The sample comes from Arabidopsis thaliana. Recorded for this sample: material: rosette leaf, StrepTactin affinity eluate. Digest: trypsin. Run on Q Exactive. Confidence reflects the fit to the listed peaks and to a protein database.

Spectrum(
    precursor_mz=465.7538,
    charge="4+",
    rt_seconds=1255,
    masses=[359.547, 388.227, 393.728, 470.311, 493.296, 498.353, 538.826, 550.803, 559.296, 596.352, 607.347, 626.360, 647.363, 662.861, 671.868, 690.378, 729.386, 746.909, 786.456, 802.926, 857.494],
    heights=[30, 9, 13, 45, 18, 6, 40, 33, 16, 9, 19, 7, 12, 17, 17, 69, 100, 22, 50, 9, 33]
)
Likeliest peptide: AIAFDEIDKAPEEKKR
Probability: 99%
Calculated mass: 1858.9789 Da; Matched intensity: 57%; Cleavages seen: 9 of 15; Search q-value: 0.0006
Matched peaks:
ion	m/z
y6	786.456
y6²⁺	393.728
y7	857.494
y8²⁺	493.296
y9²⁺	550.803
y10²⁺	607.347
y11²⁺	671.868
y12²⁺	729.386
y13²⁺	802.926
y14³⁺	559.296
y11-H2O²⁺	662.861